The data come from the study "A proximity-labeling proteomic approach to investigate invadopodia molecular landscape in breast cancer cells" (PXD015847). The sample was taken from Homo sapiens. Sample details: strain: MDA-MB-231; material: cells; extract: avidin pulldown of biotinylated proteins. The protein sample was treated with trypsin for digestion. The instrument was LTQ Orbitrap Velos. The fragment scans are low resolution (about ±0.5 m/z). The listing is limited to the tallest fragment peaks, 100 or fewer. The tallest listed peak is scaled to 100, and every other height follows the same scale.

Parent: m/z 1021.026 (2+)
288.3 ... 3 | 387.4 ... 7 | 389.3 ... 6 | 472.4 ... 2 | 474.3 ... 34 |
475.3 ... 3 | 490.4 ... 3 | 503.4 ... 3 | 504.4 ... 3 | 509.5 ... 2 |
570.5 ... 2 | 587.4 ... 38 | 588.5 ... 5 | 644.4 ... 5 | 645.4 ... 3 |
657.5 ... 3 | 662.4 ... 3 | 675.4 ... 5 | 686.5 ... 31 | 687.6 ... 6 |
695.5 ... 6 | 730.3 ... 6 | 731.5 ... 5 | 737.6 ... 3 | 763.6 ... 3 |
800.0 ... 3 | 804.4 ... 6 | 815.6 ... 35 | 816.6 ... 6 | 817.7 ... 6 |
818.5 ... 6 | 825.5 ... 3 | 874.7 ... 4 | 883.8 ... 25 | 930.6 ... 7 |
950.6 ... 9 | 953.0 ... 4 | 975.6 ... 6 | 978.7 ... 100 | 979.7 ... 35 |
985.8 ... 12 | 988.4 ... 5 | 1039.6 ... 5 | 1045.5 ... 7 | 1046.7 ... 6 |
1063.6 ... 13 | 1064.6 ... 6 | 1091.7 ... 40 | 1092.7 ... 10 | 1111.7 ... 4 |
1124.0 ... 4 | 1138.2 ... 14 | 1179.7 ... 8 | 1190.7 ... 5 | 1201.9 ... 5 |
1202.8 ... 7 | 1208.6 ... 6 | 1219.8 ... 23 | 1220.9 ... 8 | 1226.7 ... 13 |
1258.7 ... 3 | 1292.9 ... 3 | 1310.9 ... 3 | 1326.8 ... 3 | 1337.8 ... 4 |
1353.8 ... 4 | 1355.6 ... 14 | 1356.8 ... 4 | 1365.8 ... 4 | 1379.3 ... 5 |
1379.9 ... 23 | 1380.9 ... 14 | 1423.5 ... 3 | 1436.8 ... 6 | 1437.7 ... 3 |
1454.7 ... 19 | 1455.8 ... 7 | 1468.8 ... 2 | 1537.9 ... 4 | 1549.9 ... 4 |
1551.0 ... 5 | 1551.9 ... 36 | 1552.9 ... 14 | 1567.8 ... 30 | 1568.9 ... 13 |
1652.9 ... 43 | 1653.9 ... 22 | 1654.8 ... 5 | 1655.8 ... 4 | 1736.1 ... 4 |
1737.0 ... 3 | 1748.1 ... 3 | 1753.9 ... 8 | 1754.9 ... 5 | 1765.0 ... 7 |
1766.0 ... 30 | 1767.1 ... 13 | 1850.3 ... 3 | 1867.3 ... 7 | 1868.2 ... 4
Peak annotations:
288.3  y2 +IR
387.4  y3 +V
474.3  y4 +S
587.4  y5 +L
686.5  y6 +V
815.6  y7 +E
978.7  y8 +Y
1091.7  y9 +I
1219.8  y10 +Q
1379.9  y11 +C(cam)
1551.9  y12 +D(cam)
1652.9  y13 +T
1766.0  y14 +L
883.8  y14^2
389.3  b3 +FQL
490.4  b4 +T
662.4  b5 +D(cam)
950.6  b7 +C(cam)Q
1063.6  b8 +I
1226.7  b9 +Y
1355.6  b10 +E
1454.7  b11 +V
1567.8  b12 +L
1753.9  b14 +SV
570.5  y5-17
1201.9  y10-18
1202.8  y10-17
472.4  b4-18
644.4  b5-18
804.4  b6-18
1045.5  b8-18
1208.6  b9-18
1337.8  b10-18
1436.8  b11-18
1549.9  b12-18
475.3  y4 13C
588.5  y5 13C
687.6  y6 13C
816.6  y7 13C
979.7  y8 13C
1064.6  b8 13C
1092.7  y9 13C
1220.9  y10 13C
1356.8  b10 13C
1380.9  y11 13C
1455.8  b11 13C
1552.9  y12 13C
1568.9  b12 13C
1653.9  y13 13C
1754.9  b14 13C
1767.1  y14 13C
Top candidate: FQLTD(cam)C(cam)QIYEVLSVIR (confidence 90%)
Mods: carbamidomethylation on D5 and carbamidomethylation on C6
Formula: C91H145N23O28S
Backbone bonds with an ion: 13 of 15
From protein: Dihydropyrimidinase-related protein 2 (DPYSL2, Q16555)
Protein's organism: Homo sapiens
Observed mass: 2040.037 Da
Residues whose order the peaks leave open: F1-Q2, I15-R16